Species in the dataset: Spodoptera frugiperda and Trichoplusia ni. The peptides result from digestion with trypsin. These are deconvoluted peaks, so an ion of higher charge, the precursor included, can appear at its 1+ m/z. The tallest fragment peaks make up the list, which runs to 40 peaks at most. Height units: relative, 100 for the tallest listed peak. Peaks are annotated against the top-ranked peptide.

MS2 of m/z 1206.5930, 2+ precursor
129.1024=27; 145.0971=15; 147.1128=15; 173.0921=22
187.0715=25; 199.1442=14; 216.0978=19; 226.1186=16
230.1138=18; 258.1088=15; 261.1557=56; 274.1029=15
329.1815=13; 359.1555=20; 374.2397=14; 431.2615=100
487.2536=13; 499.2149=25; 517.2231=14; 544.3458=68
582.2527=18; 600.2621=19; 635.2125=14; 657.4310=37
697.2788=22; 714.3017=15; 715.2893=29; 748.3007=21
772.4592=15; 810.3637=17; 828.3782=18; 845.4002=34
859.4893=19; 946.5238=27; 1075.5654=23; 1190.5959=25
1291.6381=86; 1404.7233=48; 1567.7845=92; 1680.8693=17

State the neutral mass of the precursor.
2411.171 Da, from (m/z − 1.00728) × 2.

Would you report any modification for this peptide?
No, there is none to report.

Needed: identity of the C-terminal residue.
K = lysine.

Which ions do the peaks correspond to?
y1-H2O at 129.10, a2 at 145.10, y1 at 147.11, b2 at 173.09, internal GE at 187.07, internal TN at 216.10, b3 at 230.11, internal AGE at 258.11, y2 at 261.16, internal GES at 274.10, internal TNI at 329.18, b4 at 359.16, y3 at 374.24, y4 at 431.26, b6-H2O at 499.21, b6 at 517.22, y5 at 544.35, b7-H2O at 600.26, y6 at 657.43, b8-H2O at 714.30, b8-NH3 at 715.29, y7 at 772.46, b9-NH3 at 828.38, b9 at 845.40, y8 at 859.49, y9 at 946.52, y10 at 1075.57, y11 at 1190.60, y12 at 1291.64, y13 at 1404.72, y14 at 1567.78, y15 at 1680.87

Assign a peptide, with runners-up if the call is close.
TAGESATNIYITDESSDILGLNK (0.99)

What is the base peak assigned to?
m/z: 431.2615 | Ion: y4 | Description: the last 4 residues (GLNK), charge 1+

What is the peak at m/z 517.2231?
That peak, m/z 517.2231, is b6: the first 6 residues (TAGESA), charge 1+.

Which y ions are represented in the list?
y1, y2, y3, y4, y5, y6, y7, y8, y9, y10, y11, y12, y13, y14 and y15.